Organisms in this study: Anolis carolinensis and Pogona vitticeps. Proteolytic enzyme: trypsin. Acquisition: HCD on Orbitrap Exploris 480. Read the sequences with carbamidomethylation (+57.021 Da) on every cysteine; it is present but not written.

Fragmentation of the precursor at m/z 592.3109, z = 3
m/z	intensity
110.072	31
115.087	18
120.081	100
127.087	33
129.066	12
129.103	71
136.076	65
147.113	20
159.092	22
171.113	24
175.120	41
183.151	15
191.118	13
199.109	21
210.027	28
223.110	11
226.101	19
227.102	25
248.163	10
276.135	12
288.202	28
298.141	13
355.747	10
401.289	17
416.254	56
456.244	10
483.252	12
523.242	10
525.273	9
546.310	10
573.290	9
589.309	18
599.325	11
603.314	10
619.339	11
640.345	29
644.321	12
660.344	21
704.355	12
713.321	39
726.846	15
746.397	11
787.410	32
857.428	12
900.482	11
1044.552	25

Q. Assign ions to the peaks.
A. {"147.11": "y1 +K", "248.16": "y2 +T", "416.25": "y4 +PA", "640.35": "y6 +SH", "787.41": "y7 +F", "900.48": "y8 +L", "1044.55": "y10 +GS", "660.34": "y12²⁺ +FQ", "199.11": "b2 +TP", "456.24": "b5 +IGS", "603.31": "b6 +F", "129.10": "y1-H2O", "857.43": "b9-H2O", "171.11": "a2", "110.07": "immonium H", "120.08": "immonium F"}

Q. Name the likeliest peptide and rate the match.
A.
* TPIGSFQGSLFSHPATK	near certain

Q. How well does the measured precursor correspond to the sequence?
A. +3.3 ppm, based on a calculated m/z of 592.3089.

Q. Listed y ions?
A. y1, y2, y4, y6, y7, y8, y10 and y12.

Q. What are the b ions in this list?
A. b2, b5 and b6.